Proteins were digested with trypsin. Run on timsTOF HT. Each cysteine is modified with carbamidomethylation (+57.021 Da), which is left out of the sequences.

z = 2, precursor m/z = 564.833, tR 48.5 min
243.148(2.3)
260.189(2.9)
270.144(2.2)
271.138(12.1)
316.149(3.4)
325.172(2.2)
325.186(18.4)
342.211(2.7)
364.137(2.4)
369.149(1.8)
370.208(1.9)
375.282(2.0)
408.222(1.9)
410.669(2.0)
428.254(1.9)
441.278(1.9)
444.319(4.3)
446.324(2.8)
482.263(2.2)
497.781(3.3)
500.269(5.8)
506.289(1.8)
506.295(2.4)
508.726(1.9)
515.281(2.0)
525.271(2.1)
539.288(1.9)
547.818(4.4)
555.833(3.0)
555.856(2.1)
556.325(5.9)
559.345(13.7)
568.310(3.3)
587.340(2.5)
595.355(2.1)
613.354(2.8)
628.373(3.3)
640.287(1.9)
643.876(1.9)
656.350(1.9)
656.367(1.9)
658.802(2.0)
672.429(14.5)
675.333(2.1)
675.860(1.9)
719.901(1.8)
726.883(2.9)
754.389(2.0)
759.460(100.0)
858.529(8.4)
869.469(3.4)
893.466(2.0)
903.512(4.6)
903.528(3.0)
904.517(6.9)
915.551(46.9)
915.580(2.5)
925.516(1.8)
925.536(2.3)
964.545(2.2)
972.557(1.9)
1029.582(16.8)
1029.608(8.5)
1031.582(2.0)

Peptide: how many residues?
Number of residues: 11.

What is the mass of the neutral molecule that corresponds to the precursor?
The m/z less the proton mass (1.00728), all multiplied by 2, is 1127.651 Da.

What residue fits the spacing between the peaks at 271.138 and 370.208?
The gap comes to 99.070. The residue that fits is valine (V), residue mass 99.068.

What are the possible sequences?
VNGVSLDALIK (99%)

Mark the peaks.
mz,ion
243.15,a3
271.14,b3
316.15,internal SLD
342.21,a4
370.21,b4
444.32,y4
506.30,y10-H2O(2+)
555.83,prec-H2O(2+)
556.33,prec-NH3(2+)
559.35,y5
672.43,y6
759.46,y7
858.53,y8
869.47,b9
915.55,y9
964.55,b10-H2O

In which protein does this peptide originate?
Small ribosomal subunit protein uS12 (rps12, A0ABY6HP38), residues 129 to 139.

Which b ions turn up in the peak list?
b3, b4 and b9.

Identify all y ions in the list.
y4, y5, y6, y7, y8 and y9.

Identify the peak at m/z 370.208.
Peak at m/z 370.208, assigned b4: the first 4 residues (VNGV), charge 1+.